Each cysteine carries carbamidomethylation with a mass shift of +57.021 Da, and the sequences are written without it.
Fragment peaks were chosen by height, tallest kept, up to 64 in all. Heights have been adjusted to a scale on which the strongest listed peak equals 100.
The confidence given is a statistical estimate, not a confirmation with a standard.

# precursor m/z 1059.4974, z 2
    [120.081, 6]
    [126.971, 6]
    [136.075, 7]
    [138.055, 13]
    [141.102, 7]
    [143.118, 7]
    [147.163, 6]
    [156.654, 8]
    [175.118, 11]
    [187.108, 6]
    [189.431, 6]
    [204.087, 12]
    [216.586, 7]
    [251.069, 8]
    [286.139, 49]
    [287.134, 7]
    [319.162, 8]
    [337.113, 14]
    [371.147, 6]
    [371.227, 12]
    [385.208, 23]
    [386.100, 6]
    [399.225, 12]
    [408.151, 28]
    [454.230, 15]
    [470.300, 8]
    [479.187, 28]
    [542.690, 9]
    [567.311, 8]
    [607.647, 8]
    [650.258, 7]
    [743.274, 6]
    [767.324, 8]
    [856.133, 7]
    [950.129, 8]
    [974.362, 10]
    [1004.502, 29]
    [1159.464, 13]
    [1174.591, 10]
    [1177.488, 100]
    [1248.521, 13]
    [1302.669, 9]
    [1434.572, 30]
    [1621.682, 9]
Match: IDGIVSVDAAPSGGTGATDDN[Deamidated]GK
Probability: 0.80
Other candidates: something unlisted 0.20
Assigned peaks: 319.162 (y3) | 650.258 (y6) | 1177.488 (y13) | 1248.521 (y14) | 1434.572 (y16) | 767.324 (y17^2+) | 286.139 (b3) | 399.225 (b4) | 187.108 (y2-17) | 1159.464 (y13-18) | 567.311 (b6-18) | 371.227 (a4) | 287.134 (internal-GTGA) | 385.208 (internal-DGIV)

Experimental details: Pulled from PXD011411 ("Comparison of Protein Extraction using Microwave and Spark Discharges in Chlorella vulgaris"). In terms of species, the sample is from Chlorella vulgaris. Conditions of this sample: material: whole cells; treatment: spark discharge; extract: pellet; time: directly processed. Digestion was done with trypsin. Acquisition: HCD on Q Exactive.